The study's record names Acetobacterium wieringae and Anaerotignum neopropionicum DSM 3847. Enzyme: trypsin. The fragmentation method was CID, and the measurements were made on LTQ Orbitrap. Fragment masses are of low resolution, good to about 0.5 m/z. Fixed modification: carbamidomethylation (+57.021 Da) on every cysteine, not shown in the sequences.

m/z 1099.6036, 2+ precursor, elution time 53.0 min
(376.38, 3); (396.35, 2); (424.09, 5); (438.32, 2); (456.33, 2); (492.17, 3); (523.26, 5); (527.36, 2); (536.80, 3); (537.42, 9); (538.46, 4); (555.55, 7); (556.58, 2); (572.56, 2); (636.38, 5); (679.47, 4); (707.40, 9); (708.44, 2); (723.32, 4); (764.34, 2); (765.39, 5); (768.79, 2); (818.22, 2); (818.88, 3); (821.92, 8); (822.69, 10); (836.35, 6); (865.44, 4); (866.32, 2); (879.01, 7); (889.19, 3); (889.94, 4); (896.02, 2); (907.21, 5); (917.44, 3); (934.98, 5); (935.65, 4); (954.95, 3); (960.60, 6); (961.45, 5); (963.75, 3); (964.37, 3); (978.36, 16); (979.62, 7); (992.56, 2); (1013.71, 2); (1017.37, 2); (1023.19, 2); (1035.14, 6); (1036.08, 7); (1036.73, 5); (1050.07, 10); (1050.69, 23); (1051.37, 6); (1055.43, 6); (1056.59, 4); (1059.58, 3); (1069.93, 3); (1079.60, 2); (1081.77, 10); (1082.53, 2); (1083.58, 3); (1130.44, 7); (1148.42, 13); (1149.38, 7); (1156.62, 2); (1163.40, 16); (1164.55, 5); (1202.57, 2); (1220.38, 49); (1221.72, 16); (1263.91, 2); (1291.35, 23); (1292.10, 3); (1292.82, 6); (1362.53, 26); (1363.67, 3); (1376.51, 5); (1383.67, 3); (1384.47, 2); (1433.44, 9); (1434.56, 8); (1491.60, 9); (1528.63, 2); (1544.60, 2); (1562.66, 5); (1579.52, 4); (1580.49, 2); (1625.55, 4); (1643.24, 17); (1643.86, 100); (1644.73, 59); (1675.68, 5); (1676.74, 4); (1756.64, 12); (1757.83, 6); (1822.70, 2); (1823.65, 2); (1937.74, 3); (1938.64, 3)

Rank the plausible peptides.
{"TAVGLLPIAAAGIDIDALM[Oxidation]DGGK": 0.90}

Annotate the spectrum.
ion	m/z
b(5)-H2O	424.09
y(7)	707.40
y(7) isotope	708.44
b(8)	765.39
b(9)-H2O	818.22
y(17) 2+	822.69
b(9)	836.35
b(10)	907.21
b(11)	978.36
b(12)-H2O	1017.37
y(10)	1050.07
b(13)-H2O	1130.44
b(13)	1148.42
b(13) isotope	1149.38
y(11)	1163.40
y(11) isotope	1164.55
y(12)	1220.38
y(13)	1291.35
y(14)	1362.53
y(14) isotope	1363.67
b(15)	1376.51
y(15)	1433.44
y(15) isotope	1434.56
b(16)	1491.60
y(16)-H2O	1528.63
b(17)-H2O	1544.60
b(17)	1562.66
y(17)-H2O	1625.55
y(17)	1643.86
y(17) isotope	1644.73
b(18)	1675.68
b(18) isotope	1676.74
y(18)	1756.64
y(18) isotope	1757.83
b(19)	1822.70
b(19) isotope	1823.65
b(20)	1937.74
b(20) isotope	1938.64

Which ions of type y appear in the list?
y7, y10, y11, y12, y13, y14, y15, y17 and y18.

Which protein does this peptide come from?
Glucose-6-phosphate isomerase (pgi, A0A5D0WNW3, Acetobacterium wieringae), residues 209 to 231; the same sequence is also encoded elsewhere (other genes: 1).

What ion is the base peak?
mz=1643.86; ion=y(17); description=the last 17 residues (PIAAAGIDIDALMDGGK), charge 1+

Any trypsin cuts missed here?
No, none.